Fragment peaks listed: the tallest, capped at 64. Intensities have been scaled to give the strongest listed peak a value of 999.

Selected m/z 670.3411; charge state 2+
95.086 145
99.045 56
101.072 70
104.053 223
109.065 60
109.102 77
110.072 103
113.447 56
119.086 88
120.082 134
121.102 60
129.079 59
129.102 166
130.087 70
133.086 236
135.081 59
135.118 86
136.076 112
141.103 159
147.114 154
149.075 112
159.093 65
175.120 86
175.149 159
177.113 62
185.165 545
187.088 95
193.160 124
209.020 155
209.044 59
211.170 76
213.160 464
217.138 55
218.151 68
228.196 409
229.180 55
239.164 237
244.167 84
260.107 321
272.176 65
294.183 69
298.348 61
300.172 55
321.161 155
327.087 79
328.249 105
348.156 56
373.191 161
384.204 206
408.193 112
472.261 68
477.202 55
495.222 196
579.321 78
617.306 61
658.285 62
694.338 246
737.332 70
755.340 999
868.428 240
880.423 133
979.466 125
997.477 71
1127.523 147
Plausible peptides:
- VLMQLPYSSC(+71.04)K (confidence 75%)
Observed mass: 1338.668 Da
Peak identities:
95.086 145 none
99.045 56 none
101.072 70 immonium Q
104.053 223 immonium M
109.065 60 none
109.102 77 none
110.072 103 none
113.447 56 none
119.086 88 none
120.082 134 none
121.102 60 none
129.079 59 none
129.102 166 y1-H2O
130.087 70 y1-NH3
133.086 236 none
135.081 59 none
135.118 86 none
136.076 112 immonium Y
141.103 159 none
147.114 154 y1
149.075 112 none
159.093 65 none
175.120 86 none
175.149 159 none
177.113 62 none
185.165 545 a2
187.088 95 none
193.160 124 none
209.020 155 none
209.044 59 none
211.170 76 none
213.160 464 b2
217.138 55 none
218.151 68 none
228.196 409 none
229.180 55 none
239.164 237 none
244.167 84 none
260.107 321 MQ internal
272.176 65 none
294.183 69 none
298.348 61 none
300.172 55 none
321.161 155 y2
327.087 79 none
328.249 105 none
348.156 56 PYS internal
373.191 161 LMQ internal
384.204 206 none
408.193 112 y3
472.261 68 b4
477.202 55 none
495.222 196 y4
579.321 78 none
617.306 61 none
658.285 62 y5
694.338 246 none
737.332 70 y6-H2O
755.340 999 y6
868.428 240 y7
880.423 133 none
979.466 125 y8-NH3
997.477 71 none
1127.523 147 y9

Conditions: The sample analysed here came from Trichuris suis. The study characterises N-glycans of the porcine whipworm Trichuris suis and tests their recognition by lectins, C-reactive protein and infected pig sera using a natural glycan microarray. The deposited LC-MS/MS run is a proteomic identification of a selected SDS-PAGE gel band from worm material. The proteins underwent trypsin digestion. The mass spectrometer used for acquisition was Q Exactive.